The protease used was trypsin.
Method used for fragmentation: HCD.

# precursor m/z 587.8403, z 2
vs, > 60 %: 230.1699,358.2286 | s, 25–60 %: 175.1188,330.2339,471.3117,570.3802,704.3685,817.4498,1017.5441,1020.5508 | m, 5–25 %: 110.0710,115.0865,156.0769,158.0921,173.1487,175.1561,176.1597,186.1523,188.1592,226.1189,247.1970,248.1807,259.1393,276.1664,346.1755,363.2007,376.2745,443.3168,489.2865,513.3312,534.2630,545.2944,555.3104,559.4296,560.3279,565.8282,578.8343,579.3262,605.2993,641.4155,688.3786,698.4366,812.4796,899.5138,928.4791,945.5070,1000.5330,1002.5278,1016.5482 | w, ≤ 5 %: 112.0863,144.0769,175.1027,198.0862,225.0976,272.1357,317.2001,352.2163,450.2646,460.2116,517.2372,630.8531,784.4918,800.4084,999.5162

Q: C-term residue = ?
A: The residue is arginine (R).

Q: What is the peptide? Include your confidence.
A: {"(tmt)-QLVAGNSTR": "99%"}

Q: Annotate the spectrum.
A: {"230.1699": "whole tag", "358.2286": "b1", "175.1188": "y1", "570.3802": "b3", "471.3117": "b2", "817.4498": "y8", "330.2339": "a1", "704.3685": "y7", "641.4155": "b4", "605.2993": "y6", "698.4366": "b5", "812.4796": "b6", "158.0921": "y1-17", "579.3262": "prec-17^2", "578.8343": "prec-18^2", "534.2630": "y5", "259.1393": "y2-17", "443.3168": "a2", "276.1664": "y2", "346.1755": "y3-17", "363.2007": "y3", "899.5138": "b7", "460.2116": "y4-17", "112.0863": "imm(R-17)", "784.4918": "a6", "517.2372": "y5-17"}